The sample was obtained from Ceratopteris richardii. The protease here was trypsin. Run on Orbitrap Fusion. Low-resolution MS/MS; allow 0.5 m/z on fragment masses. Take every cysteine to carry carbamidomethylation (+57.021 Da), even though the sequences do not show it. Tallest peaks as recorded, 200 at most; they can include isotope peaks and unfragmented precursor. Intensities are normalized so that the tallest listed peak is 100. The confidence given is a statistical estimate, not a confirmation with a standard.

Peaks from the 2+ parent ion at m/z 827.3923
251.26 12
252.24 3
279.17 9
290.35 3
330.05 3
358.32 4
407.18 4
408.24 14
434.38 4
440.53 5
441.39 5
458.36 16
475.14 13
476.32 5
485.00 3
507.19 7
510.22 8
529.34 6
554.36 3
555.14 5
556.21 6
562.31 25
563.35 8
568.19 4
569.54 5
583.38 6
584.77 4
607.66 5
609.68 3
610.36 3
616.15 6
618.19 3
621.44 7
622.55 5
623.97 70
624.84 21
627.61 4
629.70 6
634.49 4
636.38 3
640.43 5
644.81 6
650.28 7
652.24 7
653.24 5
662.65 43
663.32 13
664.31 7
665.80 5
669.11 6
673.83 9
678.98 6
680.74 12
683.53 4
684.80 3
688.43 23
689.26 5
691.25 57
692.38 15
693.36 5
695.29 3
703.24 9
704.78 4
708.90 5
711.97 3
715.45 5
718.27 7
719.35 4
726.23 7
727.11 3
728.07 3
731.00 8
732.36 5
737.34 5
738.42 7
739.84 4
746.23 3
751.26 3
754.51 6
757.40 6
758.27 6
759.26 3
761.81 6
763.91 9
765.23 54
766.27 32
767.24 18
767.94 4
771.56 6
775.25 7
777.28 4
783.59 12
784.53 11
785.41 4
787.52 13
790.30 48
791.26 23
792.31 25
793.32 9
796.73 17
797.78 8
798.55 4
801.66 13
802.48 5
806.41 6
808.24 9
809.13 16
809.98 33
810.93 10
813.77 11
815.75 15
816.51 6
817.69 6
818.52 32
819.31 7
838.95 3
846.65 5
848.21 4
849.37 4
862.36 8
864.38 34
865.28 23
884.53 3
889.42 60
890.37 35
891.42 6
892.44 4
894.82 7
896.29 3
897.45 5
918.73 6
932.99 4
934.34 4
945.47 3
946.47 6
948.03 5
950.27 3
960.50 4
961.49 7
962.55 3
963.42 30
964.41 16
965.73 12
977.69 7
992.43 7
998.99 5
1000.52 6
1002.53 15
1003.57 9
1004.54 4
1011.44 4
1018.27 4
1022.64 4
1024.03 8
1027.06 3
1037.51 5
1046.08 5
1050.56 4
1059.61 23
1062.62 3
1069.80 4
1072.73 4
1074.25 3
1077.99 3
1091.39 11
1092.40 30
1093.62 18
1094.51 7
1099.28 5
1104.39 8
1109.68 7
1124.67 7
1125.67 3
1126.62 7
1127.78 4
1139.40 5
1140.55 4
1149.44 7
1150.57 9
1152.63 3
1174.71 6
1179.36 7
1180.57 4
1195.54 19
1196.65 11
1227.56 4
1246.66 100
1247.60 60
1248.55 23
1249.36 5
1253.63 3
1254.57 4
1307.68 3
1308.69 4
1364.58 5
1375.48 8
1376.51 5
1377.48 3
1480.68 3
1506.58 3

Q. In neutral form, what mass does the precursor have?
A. The value is 1652.770 Da, the product of (m/z − 1.00728) and 2.

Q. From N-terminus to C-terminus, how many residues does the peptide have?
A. It contains 14 residues.

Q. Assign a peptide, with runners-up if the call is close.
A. DYEPFIVVESQGDR (near certain, 99%)

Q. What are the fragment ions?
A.
279.17  b2
330.05  y3-NH3
408.24  b3
475.14  y4
476.32  y4 isotope
562.31  y5
563.35  y5 isotope
623.97  y11^2
652.24  b5
688.43  y12^2
691.25  y6
692.38  y6 isotope
737.34  a6
765.23  b6
766.27  b6 isotope
790.30  y7
791.26  y7 isotope
818.52  prec-H2O^2
864.38  b7
865.28  b7 isotope
889.42  y8
890.37  y8 isotope
945.47  b8-H2O
963.42  b8
964.41  b8 isotope
1002.53  y9
1003.57  y9 isotope
1092.40  b9
1246.66  y11
1247.60  y11 isotope
1364.58  b12

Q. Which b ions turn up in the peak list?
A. b2, b3, b5, b6, b7, b8, b9 and b12.

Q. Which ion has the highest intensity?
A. At m/z 1246.66 the ion is y11, which denotes the last 11 residues (PFIVVESQGDR), charge 1+.